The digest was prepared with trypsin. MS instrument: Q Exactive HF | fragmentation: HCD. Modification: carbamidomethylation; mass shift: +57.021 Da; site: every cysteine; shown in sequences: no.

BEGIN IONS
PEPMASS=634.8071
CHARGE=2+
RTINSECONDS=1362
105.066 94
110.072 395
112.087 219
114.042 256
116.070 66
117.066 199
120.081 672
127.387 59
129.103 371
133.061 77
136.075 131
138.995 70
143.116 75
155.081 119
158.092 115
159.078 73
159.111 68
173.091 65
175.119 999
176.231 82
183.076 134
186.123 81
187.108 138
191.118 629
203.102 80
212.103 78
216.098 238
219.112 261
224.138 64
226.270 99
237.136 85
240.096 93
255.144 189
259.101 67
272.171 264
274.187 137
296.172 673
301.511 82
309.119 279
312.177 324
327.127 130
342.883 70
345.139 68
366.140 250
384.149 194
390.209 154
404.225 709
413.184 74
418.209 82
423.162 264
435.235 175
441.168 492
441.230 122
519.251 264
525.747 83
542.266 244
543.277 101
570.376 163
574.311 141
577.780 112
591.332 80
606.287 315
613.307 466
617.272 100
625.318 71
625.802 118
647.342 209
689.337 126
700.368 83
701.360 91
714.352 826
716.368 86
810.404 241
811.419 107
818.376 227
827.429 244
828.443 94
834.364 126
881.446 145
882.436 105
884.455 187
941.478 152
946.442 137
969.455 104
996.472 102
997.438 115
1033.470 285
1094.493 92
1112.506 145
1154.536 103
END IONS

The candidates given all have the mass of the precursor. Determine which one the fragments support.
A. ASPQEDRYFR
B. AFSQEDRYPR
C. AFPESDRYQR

Candidate B, AFSQEDRYPR. Series b and y, matched ions: 3 for A, 10 for B and 4 for C.

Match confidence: high, 99%
Fragment ions: 112.087 [immonium R-NH3] | 120.081 [immonium F] | 136.075 [immonium Y] | 158.092 [y1-NH3] | 175.119 [y1] | 191.118 [a2] | 219.112 [b2] | 255.144 [y2-NH3] | 272.171 [y2] | 327.127 [internal SQE-H2O] | 345.139 [internal SQE] | 418.209 [y6^2] | 435.235 [y3] | 525.747 [y8^2] | 574.311 [y4-NH3] | 591.332 [y4] | 625.802 [precursor-H2O^2] | 689.337 [y5-NH3] | 818.376 [y6-NH3] | 834.364 [b7] | 946.442 [y7-NH3] | 997.438 [b8] | 1033.470 [y8-NH3] | 1094.493 [b9]